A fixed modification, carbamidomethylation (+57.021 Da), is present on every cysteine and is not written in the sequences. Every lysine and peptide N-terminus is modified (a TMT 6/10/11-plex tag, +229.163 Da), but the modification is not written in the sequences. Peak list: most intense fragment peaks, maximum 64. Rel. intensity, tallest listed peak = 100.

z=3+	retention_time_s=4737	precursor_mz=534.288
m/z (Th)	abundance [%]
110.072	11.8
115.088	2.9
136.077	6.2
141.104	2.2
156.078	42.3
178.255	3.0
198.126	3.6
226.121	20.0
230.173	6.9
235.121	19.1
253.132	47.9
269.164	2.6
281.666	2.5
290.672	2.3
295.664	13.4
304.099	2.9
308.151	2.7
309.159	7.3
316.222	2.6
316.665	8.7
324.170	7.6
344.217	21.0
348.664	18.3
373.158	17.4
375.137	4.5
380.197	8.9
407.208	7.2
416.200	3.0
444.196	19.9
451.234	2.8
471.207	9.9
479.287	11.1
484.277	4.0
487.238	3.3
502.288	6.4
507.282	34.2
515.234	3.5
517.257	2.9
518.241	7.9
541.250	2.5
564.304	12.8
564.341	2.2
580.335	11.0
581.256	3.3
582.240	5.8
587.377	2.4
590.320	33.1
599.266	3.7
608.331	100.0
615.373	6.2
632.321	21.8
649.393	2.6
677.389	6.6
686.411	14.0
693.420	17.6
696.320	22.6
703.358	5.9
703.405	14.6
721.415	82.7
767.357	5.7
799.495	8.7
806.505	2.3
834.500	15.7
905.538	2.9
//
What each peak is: 156.078 [y1]; 253.132 [y2]; 324.170 [y3]; 471.207 [y4]; 599.266 [y5]; 696.320 [y6]; 348.664 [y6^2+]; 767.357 [y7]; 344.217 [b1]; 507.282 [b2]; 608.331 [b3]; 721.415 [b4]; 834.500 [b5]; 905.538 [b6]; 235.121 [y2-H2O]; 407.208 [y4-CH4SO]; 582.240 [y5-NH3]; 632.321 [y6-CH4SO]; 316.665 [y6-CH4SO^2+]; 703.358 [y7-CH4SO]; 590.320 [b3-H2O]; 703.405 [b4-H2O]; 316.222 [a1]; 479.287 [a2]; 580.335 [a3]; 693.420 [a4]; 806.505 [a5]; 198.126 [int PQ-CO]; 226.121 [int PQ]; 373.158 [int PQM[+15.9949]]; 444.196 [int APQM[+15.9949]]; 541.250 [int PQM[+15.9949]AP]; 110.072 [Imm-H]; 136.077 [Imm-Y]; 230.173 [cleaved tag]
Best match: NYTIIAPQM[+15.9949]APH
ID confidence: secure
Competing matches: none in contention
Calculated monoisotopic mass: 1599.8282 Da
Intensity explained: 82%
Cleavages seen: 11 of 11
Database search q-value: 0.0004
Taxon: Desulfitobacterium hafniense
Observed mass: 1599.842 Da

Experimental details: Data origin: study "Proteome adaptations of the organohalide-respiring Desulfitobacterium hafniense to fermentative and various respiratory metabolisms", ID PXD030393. The sample derives from Desulfitobacterium hafniense DCB-2. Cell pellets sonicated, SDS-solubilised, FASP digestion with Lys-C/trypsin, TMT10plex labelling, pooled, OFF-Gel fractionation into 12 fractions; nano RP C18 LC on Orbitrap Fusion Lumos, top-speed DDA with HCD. The sample: strain: DCB-2; material: cells; extract: OFF-Gel peptide fraction; fraction: 10. Proteolysis: trypsin. MS2 spectra: HCD, acquired on Orbitrap Fusion Lumos.